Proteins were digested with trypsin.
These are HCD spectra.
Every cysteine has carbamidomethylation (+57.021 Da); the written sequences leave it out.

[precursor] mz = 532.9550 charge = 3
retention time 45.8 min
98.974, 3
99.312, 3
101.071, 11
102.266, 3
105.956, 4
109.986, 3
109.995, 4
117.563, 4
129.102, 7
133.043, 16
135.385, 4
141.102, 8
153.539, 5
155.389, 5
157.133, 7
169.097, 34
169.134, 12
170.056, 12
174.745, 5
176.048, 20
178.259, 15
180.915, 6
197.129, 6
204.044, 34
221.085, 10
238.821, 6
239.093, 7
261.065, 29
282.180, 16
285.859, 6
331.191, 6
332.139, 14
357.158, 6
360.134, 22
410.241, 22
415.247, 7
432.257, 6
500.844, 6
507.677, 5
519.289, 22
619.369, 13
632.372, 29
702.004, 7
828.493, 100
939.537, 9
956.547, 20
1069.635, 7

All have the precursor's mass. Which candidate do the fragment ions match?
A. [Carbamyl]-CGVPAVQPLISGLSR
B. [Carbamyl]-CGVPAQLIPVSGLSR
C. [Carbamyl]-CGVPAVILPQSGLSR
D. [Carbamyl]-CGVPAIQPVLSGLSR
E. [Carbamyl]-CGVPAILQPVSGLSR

Best fit: D
Totals of matched b and y ions: 8 for A, 8 for B, 7 for C, 10 for D and 8 for E.

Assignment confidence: probable, 90%
Annotation: 432.257 -> y(4); 519.289 -> y(5); 632.372 -> y(6); 828.493 -> y(8); 956.547 -> y(9); 1069.635 -> y(10); 619.369 -> y(12)++; 204.044 -> b(1); 261.065 -> b(2); 360.134 -> b(3); 176.048 -> a(1); 332.139 -> a(3); 141.102 -> internal-PA-CO; 169.097 -> internal-PA; 169.134 -> internal-VP-CO; 197.129 -> internal-VP; 282.180 -> internal-PAI; 410.241 -> internal-PAIQ; 101.071 -> immonium Q; 133.043 -> immonium C(cam)